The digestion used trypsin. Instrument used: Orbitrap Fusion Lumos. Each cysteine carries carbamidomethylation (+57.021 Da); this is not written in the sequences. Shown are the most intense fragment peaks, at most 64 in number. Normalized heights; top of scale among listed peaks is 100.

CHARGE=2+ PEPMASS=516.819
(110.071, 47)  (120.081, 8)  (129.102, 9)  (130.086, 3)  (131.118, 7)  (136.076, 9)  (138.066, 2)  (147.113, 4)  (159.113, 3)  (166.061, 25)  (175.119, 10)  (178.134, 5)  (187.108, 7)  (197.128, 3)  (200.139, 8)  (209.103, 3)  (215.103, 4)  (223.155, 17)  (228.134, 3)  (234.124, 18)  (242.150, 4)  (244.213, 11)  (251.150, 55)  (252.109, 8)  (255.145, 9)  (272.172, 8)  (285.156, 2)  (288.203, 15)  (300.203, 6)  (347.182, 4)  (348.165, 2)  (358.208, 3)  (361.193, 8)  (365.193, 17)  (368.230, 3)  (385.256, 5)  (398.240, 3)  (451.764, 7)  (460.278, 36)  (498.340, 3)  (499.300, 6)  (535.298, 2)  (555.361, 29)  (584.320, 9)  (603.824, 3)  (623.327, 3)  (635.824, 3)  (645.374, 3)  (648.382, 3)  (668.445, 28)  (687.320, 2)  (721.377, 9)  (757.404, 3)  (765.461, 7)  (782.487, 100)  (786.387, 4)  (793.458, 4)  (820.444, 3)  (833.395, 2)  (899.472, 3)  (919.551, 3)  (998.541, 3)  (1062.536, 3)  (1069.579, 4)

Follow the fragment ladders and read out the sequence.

In neutral form, the 2+ precursor at m/z 516.819 has a mass of 1031.623 Da.

The y ions, taken from the C-terminus, build up from water plus a proton (19.018):
y1 175.119: +156.101 = R
y2 272.172: +97.053 = P
y3 385.256: +113.084 = L/I
y4 498.340: +113.084 = L/I
y5 555.361: +57.021 = G
y6 668.445: +113.084 = L/I
y7 782.487: +114.042 = N
y8 919.551: +137.064 = H
From the final y ion to the full peptide (MH+): 113.08 = L/I

The b-ion series, read from the N-terminus, with a start of 1.007 (one proton):
b2 251.150: +250.143 = a gap, perhaps H + L/I
b3 365.193: +114.043 = N
b5 535.298: +170.105 = a gap, perhaps A + V, or G + L/I
b6 648.382: +113.084 = L/I
MH+ minus water minus the last b ion: 366.24 = a gap that this step does not resolve

Match = LHNLGILPR, mass (calc.) = 1031.624 Da. Note that the steps do not separate L from I.

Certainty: 99%
Peak annotations:
175.119: y1+ +R
272.172: y2+ +P
385.256: y3+ +L
498.340: y4+ +I
555.361: y5+ +G
668.445: y6+ +L
782.487: y7+ +N
919.551: y8+ +H
460.278: y8++
251.150: b2+ +LH
365.193: b3+ +N
535.298: b5+ +LG
648.382: b6+ +I
255.145: y2-NH3+
368.230: y3-NH3+
765.461: y7-NH3+
451.764: y8-NH3++
347.182: b3-H2O+
348.165: b3-NH3+
223.155: a2+
200.139: internal-NL-CO
228.134: internal-NL
252.109: internal-HN
285.156: internal-NLG
398.240: internal-NLGI
110.071: imm(H)